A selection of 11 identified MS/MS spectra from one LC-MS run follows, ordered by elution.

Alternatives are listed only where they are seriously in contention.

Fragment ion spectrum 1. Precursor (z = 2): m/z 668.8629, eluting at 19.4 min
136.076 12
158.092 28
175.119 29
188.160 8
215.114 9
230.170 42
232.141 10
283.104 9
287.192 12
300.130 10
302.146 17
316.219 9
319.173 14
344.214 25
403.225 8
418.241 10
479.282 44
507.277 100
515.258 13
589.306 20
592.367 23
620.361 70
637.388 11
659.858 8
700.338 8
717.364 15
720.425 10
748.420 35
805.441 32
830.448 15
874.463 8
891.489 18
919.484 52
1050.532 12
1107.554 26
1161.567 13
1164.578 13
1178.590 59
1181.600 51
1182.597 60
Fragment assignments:
507.277,b_3
620.361,b_4
919.484,b_7
479.282,a_3
230.170,tag ion
748.420,b_5
805.441,b_6
175.119,y_1
158.092,y_1-NH3
344.214,b_2
592.367,a_4
589.306,y_6
891.489,a_7
302.146,y_3-NH3
830.448,y_8
717.364,y_7
319.173,y_3
515.258,y_5-NH3
287.192,b_1
136.076,Imm-Y
1050.532,y_10
300.130,internal-QGN
720.425,a_5
232.141,y_2
418.241,y_4
215.114,y_2-NH3
316.219,a_2
700.338,y_7-NH3
659.858,p-H2O²⁺
Call: [TMT6plex]-GGYLQGNVSGR, very high, 99%
Modifications: a TMT 6/10/11-plex tag on the N-terminus
Molecular formula: C54[13C]4H94N17[15N]O18
Matched intensity: 73%
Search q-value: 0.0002
Residues the ladder does not order: none

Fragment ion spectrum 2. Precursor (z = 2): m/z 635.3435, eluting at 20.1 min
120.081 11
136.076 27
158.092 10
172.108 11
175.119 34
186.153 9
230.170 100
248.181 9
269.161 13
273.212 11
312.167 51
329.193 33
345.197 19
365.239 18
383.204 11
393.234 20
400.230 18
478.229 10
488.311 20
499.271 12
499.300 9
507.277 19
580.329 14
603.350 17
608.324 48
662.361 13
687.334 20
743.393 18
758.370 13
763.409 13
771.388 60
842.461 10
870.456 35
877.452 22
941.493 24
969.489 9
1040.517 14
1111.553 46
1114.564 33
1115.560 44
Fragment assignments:
230.170,tag ion
771.388,b_4
312.167,y_3-NH3
608.324,b_3
870.456,b_5
175.119,y_1
329.193,y_3
136.076,Imm-Y
941.493,b_6
877.452,y_8
393.234,b_1
507.277,b_2
365.239,a_1
400.230,y_4
743.393,a_4
580.329,a_3
763.409,y_7
662.361,y_6
383.204,y_4-NH3
842.461,a_5
158.092,y_1-NH3
478.229,internal-NTYV
499.300,y_5
Call: [TMT6plex]-YNTYVAPGR, very high, 99%
Modifications: a TMT 6/10/11-plex tag on the N-terminus
Molecular formula: C55[13C]4H89N14[15N]O16
Matched intensity: 67%
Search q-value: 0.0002
Residues the ladder does not order: P7-G8

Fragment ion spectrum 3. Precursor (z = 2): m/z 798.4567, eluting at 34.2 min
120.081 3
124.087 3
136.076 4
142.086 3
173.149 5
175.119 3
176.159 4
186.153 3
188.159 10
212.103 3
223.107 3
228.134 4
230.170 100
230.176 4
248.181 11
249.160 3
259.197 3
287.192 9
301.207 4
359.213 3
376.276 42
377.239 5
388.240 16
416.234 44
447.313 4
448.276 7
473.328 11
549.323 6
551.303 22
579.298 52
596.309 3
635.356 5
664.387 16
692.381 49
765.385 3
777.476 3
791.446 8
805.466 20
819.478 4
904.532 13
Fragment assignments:
230.170,tag ion
579.298,b_3
692.381,b_4
416.234,b_2
376.276,y_1
551.303,a_3
805.466,b_5
388.240,a_2
664.387,a_4
904.532,b_6
287.192,b_1
791.446,y_6
635.356,y_4
136.076,Imm-Y
259.197,a_1
777.476,a_5
Call: [TMT6plex]-GEYILVGGSDK[TMT6plex], very high, 99%
Modifications: a TMT 6/10/11-plex tag on the N-terminus and a TMT 6/10/11-plex tag on K11
Molecular formula: C66[13C]8H120N14[15N]2O22
Matched intensity: 78%
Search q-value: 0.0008
Taxon: Rattus norvegicus
Residues the ladder does not order: G8-D10

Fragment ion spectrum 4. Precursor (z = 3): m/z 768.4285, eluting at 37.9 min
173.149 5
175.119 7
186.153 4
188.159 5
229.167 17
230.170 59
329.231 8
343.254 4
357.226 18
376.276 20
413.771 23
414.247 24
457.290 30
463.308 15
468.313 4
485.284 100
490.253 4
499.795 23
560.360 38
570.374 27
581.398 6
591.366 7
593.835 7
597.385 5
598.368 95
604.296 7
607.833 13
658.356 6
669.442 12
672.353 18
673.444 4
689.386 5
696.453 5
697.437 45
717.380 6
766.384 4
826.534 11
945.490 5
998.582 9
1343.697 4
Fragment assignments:
230.170,tag ion
560.360,y_3
413.771,b_5²⁺
499.795,b_7²⁺
376.276,y_1
672.353,b_10²⁺
463.308,y_2
607.833,b_9²⁺
826.534,b_5
998.582,b_7
581.398,b_3-NH3
673.444,y_4
766.384,b_12²⁺
1343.697,b_10
468.313,b_2-NH3
Call: [TMT6plex]-RVILDGDSEEMGVIPSK[TMT6plex], very high, 99%
Modifications: a TMT 6/10/11-plex tag on the N-terminus and a TMT 6/10/11-plex tag on K17
Molecular formula: C94[13C]8H173N23[15N]2O32S
Matched intensity: 35%
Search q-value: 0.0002
Taxon: Rattus norvegicus
Residues the ladder does not order: R1-D5, G6-D7, S8-E9, M11-G12

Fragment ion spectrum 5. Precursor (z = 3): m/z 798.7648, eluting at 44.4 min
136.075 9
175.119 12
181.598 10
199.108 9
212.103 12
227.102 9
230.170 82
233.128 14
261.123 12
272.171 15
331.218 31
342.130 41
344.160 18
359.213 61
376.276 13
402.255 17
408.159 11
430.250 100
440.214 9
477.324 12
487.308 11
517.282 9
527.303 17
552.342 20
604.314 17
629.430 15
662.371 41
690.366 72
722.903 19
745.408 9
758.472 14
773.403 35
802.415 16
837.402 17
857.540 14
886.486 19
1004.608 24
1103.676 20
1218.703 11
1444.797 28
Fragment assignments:
430.250,b_2
230.170,tag ion
690.366,b_4
359.213,b_1
342.130,internal-PED
662.371,a_4
773.403,b_5-CH4SO
331.218,a_1
1444.797,y_10
1004.608,y_6
552.342,y_7²⁺
1103.676,y_7
886.486,b_6-CH4SO
722.903,y_10²⁺
837.402,b_5
402.255,a_2
527.303,b_3
272.171,y_2
629.430,y_3
758.472,y_4
233.128,internal-PY-CO
857.540,y_5
261.123,internal-PY
175.119,y_1
1218.703,y_8
487.308,internal-EK[TMT6plex]
408.159,internal-PYM[Oxidation]
227.102,internal-PE
136.075,Imm-Y
199.108,internal-PE-CO
Call: [TMT6plex]-EAPYM[Oxidation]LPEDVFVEK[TMT6plex]PR, very high, 99%
Modifications: a TMT 6/10/11-plex tag on the N-terminus, oxidation on M5 and a TMT 6/10/11-plex tag on K14
Molecular formula: C104[13C]8H174N22[15N]2O31S
Matched intensity: 86%
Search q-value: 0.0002
Residues the ladder does not order: P7-E8

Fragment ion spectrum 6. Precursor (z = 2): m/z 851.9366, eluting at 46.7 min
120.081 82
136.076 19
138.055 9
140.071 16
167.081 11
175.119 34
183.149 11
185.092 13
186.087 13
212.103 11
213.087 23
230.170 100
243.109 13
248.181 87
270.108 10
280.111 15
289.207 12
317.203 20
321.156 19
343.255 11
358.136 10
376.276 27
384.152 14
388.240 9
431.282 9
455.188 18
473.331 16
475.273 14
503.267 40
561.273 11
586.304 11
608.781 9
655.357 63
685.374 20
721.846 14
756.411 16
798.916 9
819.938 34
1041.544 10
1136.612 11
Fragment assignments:
230.170,tag ion
120.081,Imm-F
655.357,y_5
503.267,b_3
819.938,p-CH4SO²⁺
175.119,y_1
685.374,b_5-CH4SO
317.203,b_1
321.156,y_2-NH3
136.076,Imm-Y
756.411,b_6-CH4SO
475.273,a_3
289.207,a_1
1136.612,y_10-CH4SO
586.304,b_4-CH4SO
1041.544,b_9-CH4SO
388.240,b_2
Call: [TMT6plex]-SADM[Oxidation]VALDGFLYR, high, 90%
Modifications: a TMT 6/10/11-plex tag on the N-terminus and oxidation on M4
Molecular formula: C73[13C]4H120N17[15N]O23S
Matched intensity: 58%
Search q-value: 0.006
Taxon: Rattus norvegicus
Residues the ladder does not order: M4-D8, G9-Y12

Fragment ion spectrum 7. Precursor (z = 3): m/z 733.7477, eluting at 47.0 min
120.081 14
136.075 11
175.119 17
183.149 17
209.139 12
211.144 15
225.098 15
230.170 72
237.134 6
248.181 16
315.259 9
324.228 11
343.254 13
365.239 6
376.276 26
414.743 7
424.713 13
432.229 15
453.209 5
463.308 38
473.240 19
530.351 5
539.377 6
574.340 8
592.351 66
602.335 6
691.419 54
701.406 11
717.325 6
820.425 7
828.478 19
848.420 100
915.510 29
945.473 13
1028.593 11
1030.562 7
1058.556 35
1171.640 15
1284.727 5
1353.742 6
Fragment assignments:
848.420,b_6
230.170,tag ion
592.351,y_3
691.419,y_4
463.308,y_2
1058.556,b_8
915.510,y_6
376.276,y_1
828.478,y_5
183.149,internal-IP-CO
1171.640,b_9
211.144,internal-IP
432.229,b_2
225.098,internal-SH
945.473,b_7
209.139,internal-HV-CO
324.228,internal-IPL
1028.593,y_7
574.340,y_3-H2O
820.425,a_6
414.743,y_5²⁺
1030.562,a_8
717.325,b_5-H2O
1353.742,b_11-H2O
237.134,internal-HV
1284.727,b_10
453.209,internal-SHVE
Call: [TMT6plex]-SDTSDIPLLLSHVESK[TMT6plex], very high, 99%
Modifications: a TMT 6/10/11-plex tag on the N-terminus and a TMT 6/10/11-plex tag on K16
Molecular formula: C91[13C]8H165N21[15N]2O32
Matched intensity: 81%
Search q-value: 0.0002
Residues the ladder does not order: S1-D2, T3-I6

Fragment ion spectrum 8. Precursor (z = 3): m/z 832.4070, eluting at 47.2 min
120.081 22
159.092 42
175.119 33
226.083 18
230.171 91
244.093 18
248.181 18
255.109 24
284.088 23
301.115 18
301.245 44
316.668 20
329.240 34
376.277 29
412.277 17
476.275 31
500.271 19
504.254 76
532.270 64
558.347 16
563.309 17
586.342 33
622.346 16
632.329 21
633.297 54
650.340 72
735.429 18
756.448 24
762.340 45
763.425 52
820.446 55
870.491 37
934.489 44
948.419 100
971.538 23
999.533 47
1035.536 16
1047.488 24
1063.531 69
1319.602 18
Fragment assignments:
948.419,y_8
230.171,tag ion
504.254,y_5
650.340,b_4
1063.531,b_8
820.446,b_6
633.297,y_6
763.425,b_5
999.533,b_8-CH4SO
762.340,y_7
301.245,a_1
934.489,b_7
159.092,Imm-W
870.491,b_7-CH4SO
329.240,b_1
586.342,b_4-CH4SO
175.119,y_1
476.275,b_2
756.448,b_6-CH4SO
1047.488,y_9
632.329,b_4-H2O
244.093,internal-NE
735.429,a_5
1319.602,y_12
226.083,internal-NE-H2O
301.115,internal-GNE
412.277,b_2-CH4SO
563.309,b_3
622.346,a_4
1035.536,a_8
Call: [TMT6plex]-VM[Oxidation]SSIGNELANSVWEEGSQGR, very high, 99%
Modifications: a TMT 6/10/11-plex tag on the N-terminus and oxidation on M2
Molecular formula: C101[13C]4H168N29[15N]O38S
Matched intensity: 82%
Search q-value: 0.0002
Residues the ladder does not order: A10-S12, G17-G20

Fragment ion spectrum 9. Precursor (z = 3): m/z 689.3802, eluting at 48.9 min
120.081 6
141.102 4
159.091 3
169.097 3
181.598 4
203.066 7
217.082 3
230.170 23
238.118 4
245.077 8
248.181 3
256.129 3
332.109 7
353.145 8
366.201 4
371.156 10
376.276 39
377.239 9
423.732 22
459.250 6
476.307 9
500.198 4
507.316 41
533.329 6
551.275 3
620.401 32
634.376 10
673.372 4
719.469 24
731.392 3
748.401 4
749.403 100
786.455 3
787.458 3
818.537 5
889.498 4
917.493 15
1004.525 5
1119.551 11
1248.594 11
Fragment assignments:
749.403,b_5
507.316,y_2
376.276,y_1
620.401,y_3
719.469,y_4
230.170,tag ion
917.493,b_7
1248.594,b_10
1119.551,b_9
371.156,internal-GTDP
634.376,b_4
476.307,b_2
377.239,b_1
245.077,internal-DE
203.066,internal-SD
332.109,internal-SDE
120.081,Imm-F
533.329,b_3
1004.525,b_8
818.537,y_5
889.498,a_7
238.118,internal-PAS-H2O
141.102,internal-PA-CO
500.198,internal-PASDE
169.097,internal-PA
731.392,b_5-H2O
217.082,internal-TD
256.129,internal-PAS
Call: [TMT6plex]-FVGTDPASDEVVLMK[TMT6plex], very high, 99%
Modifications: a TMT 6/10/11-plex tag on the N-terminus and a TMT 6/10/11-plex tag on K15
Molecular formula: C87[13C]8H154N18[15N]2O28S
Matched intensity: 86%
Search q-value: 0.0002
Taxon: Rattus norvegicus
Residues the ladder does not order: P6-A7

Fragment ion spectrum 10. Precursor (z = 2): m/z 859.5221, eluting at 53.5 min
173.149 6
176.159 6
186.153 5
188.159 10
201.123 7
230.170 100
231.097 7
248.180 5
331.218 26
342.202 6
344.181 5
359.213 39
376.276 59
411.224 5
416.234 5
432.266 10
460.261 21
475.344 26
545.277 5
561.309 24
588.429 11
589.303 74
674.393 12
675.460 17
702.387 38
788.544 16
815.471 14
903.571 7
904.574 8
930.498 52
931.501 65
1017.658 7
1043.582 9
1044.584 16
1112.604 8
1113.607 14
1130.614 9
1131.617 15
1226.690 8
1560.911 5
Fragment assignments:
230.170,tag ion
589.303,b_3
376.276,y_1
930.498,b_6
359.213,b_1
702.387,b_4
475.344,y_2
331.218,a_1
561.309,a_3
460.261,b_2
675.460,y_4
788.544,y_5
815.471,b_5
674.393,a_4
588.429,y_3
432.266,a_2
1130.614,b_8
1043.582,b_7
904.574,y_6 isotope
1112.604,b_8-H2O
903.571,y_6
231.097,internal-TE
201.123,internal-LS
342.202,internal-LLD
344.181,internal-TEL
Call: [TMT6plex]-ETELLDLSLVK[TMT6plex], very high, 99%
Modifications: a TMT 6/10/11-plex tag on the N-terminus and a TMT 6/10/11-plex tag on K11
Molecular formula: C72[13C]8H138N14[15N]2O24
Matched intensity: 77%
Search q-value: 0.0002
Taxon: Rattus norvegicus
Residues the ladder does not order: none

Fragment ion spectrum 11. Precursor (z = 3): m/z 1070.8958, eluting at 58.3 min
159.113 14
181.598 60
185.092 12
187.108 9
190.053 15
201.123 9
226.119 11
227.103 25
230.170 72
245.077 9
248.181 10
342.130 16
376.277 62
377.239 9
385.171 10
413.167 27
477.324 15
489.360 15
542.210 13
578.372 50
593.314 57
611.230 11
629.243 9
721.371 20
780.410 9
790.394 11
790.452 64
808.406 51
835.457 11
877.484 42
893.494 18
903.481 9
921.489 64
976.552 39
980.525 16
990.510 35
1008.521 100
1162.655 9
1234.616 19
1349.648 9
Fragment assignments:
1008.521,b_7
230.170,tag ion
790.452,y_5
921.489,b_6
376.277,y_1
593.314,b_3
808.406,b_5
578.372,y_3
877.484,y_6
976.552,y_7
990.510,b_7-H2O
413.167,internal-PEDA
227.103,internal-PE
721.371,b_4
1234.616,b_9
893.494,a_6
980.525,y_17-NH3²⁺
342.130,internal-PED
477.324,y_2
159.113,internal-SV-CO
542.210,internal-PEDAE
185.092,internal-SP
790.394,b_5-H2O
377.239,b_1
1349.648,b_10
187.108,internal-SV
903.481,b_6-H2O
1162.655,y_9
201.123,internal-SL
629.243,internal-PEDAES
245.077,internal-ED
780.410,a_5
Call: [TMT6plex]-FTDQSLSPEDAESLSVLSVVSPDTTK[TMT6plex], very high, 99%
Modifications: a TMT 6/10/11-plex tag on the N-terminus and a TMT 6/10/11-plex tag on K26
Molecular formula: C134[13C]8H230N30[15N]2O51
Matched intensity: 87%
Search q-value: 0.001
Residues the ladder does not order: T2-D3, P8-E9, A11-L17, S18-V19, P22-D23

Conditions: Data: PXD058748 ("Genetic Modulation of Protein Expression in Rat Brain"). In terms of species, the sample is from Rattus norvegicus. Conditions of this sample: material: whole brain. Digested with trypsin. Data were collected with HCD fragmentation on Orbitrap Fusion.